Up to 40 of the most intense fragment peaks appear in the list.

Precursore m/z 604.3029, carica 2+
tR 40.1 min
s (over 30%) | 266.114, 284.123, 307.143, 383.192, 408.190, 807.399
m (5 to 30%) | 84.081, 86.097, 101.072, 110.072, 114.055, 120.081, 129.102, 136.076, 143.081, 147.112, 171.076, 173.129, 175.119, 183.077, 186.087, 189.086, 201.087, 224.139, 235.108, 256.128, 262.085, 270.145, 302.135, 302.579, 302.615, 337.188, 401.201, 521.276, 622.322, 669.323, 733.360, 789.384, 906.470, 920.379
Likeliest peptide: (ac)-ASTVGQTITC(cam)K 99%
Modified residues: acetylation on the N-terminus and carbamidomethylation on C10; Formula: C49H86N14O19S; Calculated mass: 1206.5914 Da; Backbone bonds with an ion: 9 of 10; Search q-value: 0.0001; Protein: S-(hydroxymethyl)glutathione dehydrogenase (ASPBRDRAFT_33715, A0A1L9U8G9); Residues: 2-12; Organism: Aspergillus brasiliensis; Residues whose order the peaks leave open: G5-Q6
Fragment annotation: b3-H2O = 284.123, y7 = 807.399, y3 = 408.190, b4-H2O = 383.192, y2 = 307.143, y8 = 906.470, y5 = 622.322, y1-H2O = 129.102, imm L/I = 86.097, b3 = 302.135, y1 = 147.112, b1 = 114.055, y4 = 521.276, y7-H2O = 789.384, y6-NH3 = 733.360, imm K-NH3 = 84.081, internal TC(cam) = 262.085, b2-H2O = 183.077, b4 = 401.201, imm Q = 101.072, b2 = 201.087, internal ST = 189.086, internal GQ = 186.087, b7-H2O = 669.323, internal ST-H2O = 171.076

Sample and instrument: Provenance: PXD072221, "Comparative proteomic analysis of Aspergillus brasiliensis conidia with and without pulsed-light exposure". Taxon: Aspergillus brasiliensis CBS 101740. Sample details: strain: CBS 101740; material: conidia; treatment: untreated control; dose: 0 J/cm2. Protease used: trypsin. The peptides were measured on Q Exactive HF.